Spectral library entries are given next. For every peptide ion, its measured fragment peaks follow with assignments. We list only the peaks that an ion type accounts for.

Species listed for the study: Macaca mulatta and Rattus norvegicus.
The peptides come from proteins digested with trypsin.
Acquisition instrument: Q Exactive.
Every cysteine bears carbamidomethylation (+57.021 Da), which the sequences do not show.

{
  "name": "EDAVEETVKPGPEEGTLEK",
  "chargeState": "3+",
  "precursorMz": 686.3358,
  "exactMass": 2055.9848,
  "mz": [1056.5173, 316.1129, 245.0761, 298.1023, 821.9092, 342.1284, 592.8098, 959.4678, 1184.6133, 360.1388, 227.0657, 528.7618, 397.1703, 1038.5081, 229.1176, 757.3903, 547.3080, 812.9037, 143.1176, 228.1694, 902.4456, 147.1125, 259.0912, 692.8697, 276.1547, 676.3515, 231.0968, 201.1231, 217.0811, 258.1446, 748.3857, 213.0865, 459.2054, 171.1121, 871.9476, 387.1862, 415.1809, 241.0814, 173.1281, 906.9661, 381.1772, 871.4457, 389.2385, 187.0707, 155.0806],
  "y": [100, 28, 21, 16, 15, 15, 12, 11, 11, 11, 11, 9, 9, 8, 8, 8, 8, 8, 7, 7, 6, 6, 6, 6, 6, 5, 5, 5, 5, 5, 5, 5, 5, 5, 4, 4, 4, 4, 4, 4, 3, 3, 3, 3, 2],
  "ann": ["y10", "b3", "b2", "b3-H2O", "y15(2+)", "EET-H2O internal", "y11(2+)", "y9", "y11", "EET internal", "b2-H2O", "y10(2+)", "b4-H2O", "y10-H2O", "VE internal", "y14(2+)", "y5", "y15-H2O(2+)", "AV-CO internal", "VK internal", "y8", "y1", "EE internal", "y13(2+)", "y2", "y6", "ET internal", "TV internal", "a2", "y2-H2O", "y14-H2O(2+)", "ET-H2O internal", "VEET internal", "AV internal", "y16(2+) 13C", "a4", "b4", "EE-H2O internal", "TV-CO internal", "y17(2+)", "PGPE internal", "y16(2+)", "y3", "DA internal", "PG internal"]
}
Probability correct: 99%

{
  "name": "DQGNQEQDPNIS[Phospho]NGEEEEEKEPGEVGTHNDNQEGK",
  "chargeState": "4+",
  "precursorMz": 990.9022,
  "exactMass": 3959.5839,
  "mz": [741.3318, 1481.6592, 672.2561, 575.2776, 1099.4722, 543.2134, 804.3444, 599.7740, 301.1130, 1016.4210, 1198.5339, 415.1560, 526.1880, 655.2330, 398.1311, 333.1755, 283.1020, 898.3173, 300.1294, 1016.0876, 690.3007, 1221.0146, 800.3168, 284.1230, 1042.4570, 1369.0824, 797.3477],
  "y": [100, 80, 57, 56, 47, 37, 36, 35, 35, 34, 32, 32, 30, 29, 25, 24, 23, 23, 14, 14, 14, 13, 12, 12, 11, 11, 11],
  "ann": ["y14(2+)", "y14", "b6", "y5", "y10", "b5", "y7", "y11(2+)", "b3", "y27(3+) 13C", "y11", "b4", "b5-NH3", "b6-NH3", "b4-NH3", "y3", "b3-H2O", "b8-NH3", "QGN internal", "y27(3+)", "y6", "y22(2+)", "b7", "EPG internal", "y9", "y25-H3PO4(2+)", "y15-NH3(2+)"]
}
Probability correct: 99%

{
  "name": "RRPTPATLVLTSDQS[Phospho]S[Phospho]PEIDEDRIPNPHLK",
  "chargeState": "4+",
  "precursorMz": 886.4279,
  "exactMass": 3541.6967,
  "mz": [837.9387, 837.4365, 862.1832, 862.4318, 496.7997, 836.9297, 704.8922, 861.9345, 705.4034, 553.3409, 494.3082, 447.2661, 487.7924, 609.8278, 603.8654, 545.3085, 260.1956, 803.4308, 390.7245, 723.8868],
  "y": [100, 72, 71, 52, 42, 39, 36, 35, 32, 28, 18, 17, 13, 12, 12, 10, 9, 9, 9, 4],
  "ann": ["y14(2+) 13C2", "y14(2+) 13C", "precursor-H3PO4(4+) 13C", "precursor-H3PO4(4+) 13C2", "b9(2+)", "y14(2+)", "b13(2+)", "precursor-H3PO4(4+)", "y6", "b10(2+)", "y4", "b8(2+)", "y8(2+)", "y10(2+)", "b11(2+)", "y9(2+)", "y2", "b15-H3PO4(2+)", "b7(2+)", "y12(2+)"]
}
Probability correct: 85%
Alternatives: RRPTPATLVLTS[Phospho]DQSS[Phospho]PEIDEDRIPNPHLK, probability 10%

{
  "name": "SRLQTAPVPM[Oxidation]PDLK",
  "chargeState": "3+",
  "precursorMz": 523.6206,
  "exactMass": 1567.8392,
  "mz": [716.3628, 657.3663, 472.2754, 652.3647, 586.3297, 260.1963, 568.3185, 629.3716, 912.4849, 825.4903, 848.4849, 129.1022, 485.2823, 284.6630, 457.1736, 320.1813, 358.6855, 853.4881, 147.1126, 558.3356, 329.1864, 454.2647, 457.2875, 357.2211, 326.1725],
  "y": [100, 87, 59, 45, 45, 30, 30, 27, 23, 21, 21, 20, 18, 17, 16, 16, 16, 13, 11, 10, 9, 8, 7, 7, 6],
  "ann": ["y6", "b6", "y4", "y6-CH4SO", "b5", "y2", "b5-H2O", "a6", "y8", "a8", "y8-CH4SO", "y1-H2O", "b4", "b5-H2O(2+)", "PM[Oxidation]PD internal", "b6-H2O(2+)", "y6(2+)", "b8", "y1", "a5", "b6(2+)", "y4-H2O", "a4", "b3", "PDL internal"]
}
Probability correct: 99%